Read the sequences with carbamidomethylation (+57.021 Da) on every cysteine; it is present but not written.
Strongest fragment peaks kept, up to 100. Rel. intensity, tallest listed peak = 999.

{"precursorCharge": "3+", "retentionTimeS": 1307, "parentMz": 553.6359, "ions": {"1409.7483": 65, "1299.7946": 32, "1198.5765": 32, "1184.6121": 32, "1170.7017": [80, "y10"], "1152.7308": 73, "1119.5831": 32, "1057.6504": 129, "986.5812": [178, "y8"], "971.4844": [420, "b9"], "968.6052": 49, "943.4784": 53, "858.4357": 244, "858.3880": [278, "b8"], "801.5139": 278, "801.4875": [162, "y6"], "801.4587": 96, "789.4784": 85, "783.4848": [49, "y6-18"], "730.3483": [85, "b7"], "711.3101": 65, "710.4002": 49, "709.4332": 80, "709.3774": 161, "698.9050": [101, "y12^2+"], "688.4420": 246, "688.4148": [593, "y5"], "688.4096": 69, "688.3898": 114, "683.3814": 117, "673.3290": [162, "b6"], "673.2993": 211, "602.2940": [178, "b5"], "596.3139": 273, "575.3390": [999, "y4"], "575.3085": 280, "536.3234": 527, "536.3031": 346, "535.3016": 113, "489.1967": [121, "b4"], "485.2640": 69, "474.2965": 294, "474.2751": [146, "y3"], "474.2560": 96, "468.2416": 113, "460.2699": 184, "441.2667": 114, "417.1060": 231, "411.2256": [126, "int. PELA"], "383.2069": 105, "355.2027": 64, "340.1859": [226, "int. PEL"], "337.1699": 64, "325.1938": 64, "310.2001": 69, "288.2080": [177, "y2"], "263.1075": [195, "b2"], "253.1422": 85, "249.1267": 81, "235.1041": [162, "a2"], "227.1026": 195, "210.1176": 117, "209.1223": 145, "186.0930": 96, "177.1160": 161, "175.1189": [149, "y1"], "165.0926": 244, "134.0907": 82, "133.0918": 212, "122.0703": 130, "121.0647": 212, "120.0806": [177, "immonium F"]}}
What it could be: {"FDPELAGQILTWIR": "confident"}
Modified residues: none
Elemental formula: C78H119N19O21
Calculated monoisotopic mass: 1657.8828 Da
Error: +1.9 ppm
Matched intensity: 40%
Cleavages seen: 11 of 13
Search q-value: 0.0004
Source protein: Calponin-homology (CH) domain-containing protein (A0A0K0EFK2)
Position in protein: 21-34
Species: Strongyloides stercoralis
Residues the ladder does not order: F1-D2, P3-E4

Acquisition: The sample was obtained from Strongyloides stercoralis. Recorded for this sample: material: infective third-stage larvae (iL3); time: 3 days agar plate culture; extract: RapiGest SF in TEAB lysate, tryptic digest. Digestion of the proteins employed trypsin. The mass spectrometer used for acquisition was TripleTOF 5600.